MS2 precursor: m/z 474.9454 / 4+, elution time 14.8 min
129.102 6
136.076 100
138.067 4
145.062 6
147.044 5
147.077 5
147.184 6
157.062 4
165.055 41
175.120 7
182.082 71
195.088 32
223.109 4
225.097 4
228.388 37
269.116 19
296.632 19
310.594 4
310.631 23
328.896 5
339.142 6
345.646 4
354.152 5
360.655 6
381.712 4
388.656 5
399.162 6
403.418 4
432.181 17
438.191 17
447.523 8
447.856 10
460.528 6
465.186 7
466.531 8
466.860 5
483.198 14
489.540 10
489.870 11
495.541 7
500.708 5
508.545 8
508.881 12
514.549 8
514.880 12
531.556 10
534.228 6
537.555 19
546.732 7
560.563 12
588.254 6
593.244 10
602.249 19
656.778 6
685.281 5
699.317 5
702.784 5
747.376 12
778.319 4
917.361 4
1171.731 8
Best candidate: HGSGSGHSSSHGQHGSGSSY (confidence 99%)
Monoisotopic mass: 1895.7531 Da
Matched intensity: 54%
Backbone bonds with an ion: 12 of 19
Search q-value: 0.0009
Protein: Hornerin (HRNR, Q86YZ3)
Organism: Homo sapiens
Cleavage: one end was not made by the enzyme
Stretches of unproven order: H1-G2, S3-G4, S5-G6, S9-Q13
Annotation: 136.076 [imm. Y]; 182.082 [y(1)]; 195.088 [b(2)]; 310.631 [b(7)^2]; 602.249 [b(13)^2]; 269.116 [y(2)]; 432.181 [b(10)-18^2]; 483.198 [b(6)]; 514.880 [b(17)^3 iso1]; 593.244 [b(13)-18^2]; 447.856 [b(14)^3 iso1]; 447.523 [b(14)^3]; 466.531 [b(15)^3]; 514.549 [b(17)^3]; 495.541 [b(16)^3]; 465.186 [b(6)-18]; 339.142 [b(4)]; 399.162 [int. HSSS]; 145.062 [int. GS]; 388.656 [b(9)-18^2]; 354.152 [b(8)^2]; 500.708 [b(11)-18^2]; 225.097 [int. HS]

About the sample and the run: The study covers Homo sapiens and Mus musculus. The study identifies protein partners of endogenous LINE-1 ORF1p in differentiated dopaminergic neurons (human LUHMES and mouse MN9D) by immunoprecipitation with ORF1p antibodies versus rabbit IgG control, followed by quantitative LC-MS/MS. Experimental condition: material: differentiated dopaminergic neurons. Protease used: trypsin. The peptide ions were fragmented by HCD; the mass spectrometer was Orbitrap Exploris 480.